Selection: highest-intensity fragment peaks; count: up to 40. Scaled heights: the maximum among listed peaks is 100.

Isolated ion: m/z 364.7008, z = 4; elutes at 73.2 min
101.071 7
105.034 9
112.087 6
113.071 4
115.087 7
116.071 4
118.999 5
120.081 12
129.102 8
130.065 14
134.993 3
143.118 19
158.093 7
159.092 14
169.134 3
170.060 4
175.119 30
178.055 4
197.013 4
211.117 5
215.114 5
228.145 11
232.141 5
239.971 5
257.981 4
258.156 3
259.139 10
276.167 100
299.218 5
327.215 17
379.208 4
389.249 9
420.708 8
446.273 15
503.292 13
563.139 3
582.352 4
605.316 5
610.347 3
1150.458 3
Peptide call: WRREPDLGGITR (99%)
PTMs: none; Theoretical neutral mass: 1454.7742 Da; Matched intensity: 54%; Precursor neutral mass: 1454.774 Da; Residues the ladder does not order: W1-D6
Fragment matches: 175.119 = y1, 276.167 = y2, 389.249 = y3, 446.273 = y4, 503.292 = y5, 420.708 = b6²⁺, 158.093 = y1-NH3, 258.156 = y2-H2O, 259.139 = y2-NH3, 112.087 = immonium R-NH3, 159.092 = immonium W

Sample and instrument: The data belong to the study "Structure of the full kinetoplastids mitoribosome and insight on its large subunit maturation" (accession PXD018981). The study covers Leishmania tarentolae and Trypanosoma cruzi cruzi. Peptides were generated by digestion with trypsin. The mass spectrometer used for acquisition was Q Exactive.